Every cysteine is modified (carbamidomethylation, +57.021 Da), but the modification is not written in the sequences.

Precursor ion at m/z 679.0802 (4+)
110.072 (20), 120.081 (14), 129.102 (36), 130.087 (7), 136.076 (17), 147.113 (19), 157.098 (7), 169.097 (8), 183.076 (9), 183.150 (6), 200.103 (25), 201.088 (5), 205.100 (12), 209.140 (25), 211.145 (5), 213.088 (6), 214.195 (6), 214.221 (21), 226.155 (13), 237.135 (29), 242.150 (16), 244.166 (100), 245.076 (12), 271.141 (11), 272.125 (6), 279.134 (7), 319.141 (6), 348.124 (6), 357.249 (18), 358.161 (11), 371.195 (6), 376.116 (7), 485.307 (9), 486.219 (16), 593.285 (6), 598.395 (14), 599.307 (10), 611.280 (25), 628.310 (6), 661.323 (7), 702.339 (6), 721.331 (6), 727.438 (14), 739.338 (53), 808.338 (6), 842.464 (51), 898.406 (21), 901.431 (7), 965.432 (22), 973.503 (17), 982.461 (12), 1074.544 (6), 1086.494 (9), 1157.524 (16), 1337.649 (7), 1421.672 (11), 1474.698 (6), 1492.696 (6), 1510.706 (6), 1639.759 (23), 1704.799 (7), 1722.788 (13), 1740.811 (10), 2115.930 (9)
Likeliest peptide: HVGTTDQPEKASSTAETMDEIQIPK [99%]
Error: +0.2 ppm
Bonds covered: 14 of 24
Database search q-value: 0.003
Protein match: RNA helicase Mov10l1 (Mov10l1, Q99MV5)
Location: 712-736
Order not shown by the fragments: H1-V2, G3-D6, P8-E9, K10-A15
Matched peaks:
ion	m/z
H immonium	110.072
y1-H2O+	129.102
y1-NH3+	130.087
y1+	147.113
internal VG	157.098
internal AE-H2O	183.076
internal IP-CO	183.150
internal AE	201.088
a2+	209.140
internal IP	211.145
y2-H2O+	226.155
b2+	237.135
internal IQ	242.150
y2+	244.166
internal DE	245.076
internal TMD	348.124
y3+	357.249
internal DEI	358.161
internal EIQ	371.195
internal MDE	376.116
y4+	485.307
internal DEIQ	486.219
y5+	598.395
b6+	611.280
b7-H2O+	721.331
y6+	727.438
b7+	739.338
y7+	842.464
b9+	965.432
y8+	973.503
y9+	1074.544
b14-H2O+	1421.672
b15-H2O+	1492.696
b15+	1510.706
b16+	1639.759
b17-H2O+	1722.788
b17+	1740.811
b20+	2115.930

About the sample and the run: Source species: Mus musculus. Sample conditions: material: testis; genotype: wild type; time: adult; extract: immunoprecipitate. The sample was digested using trypsin. These spectra were measured on Q Exactive. Fragments with a clear isotope pattern were recalculated as singly charged ions.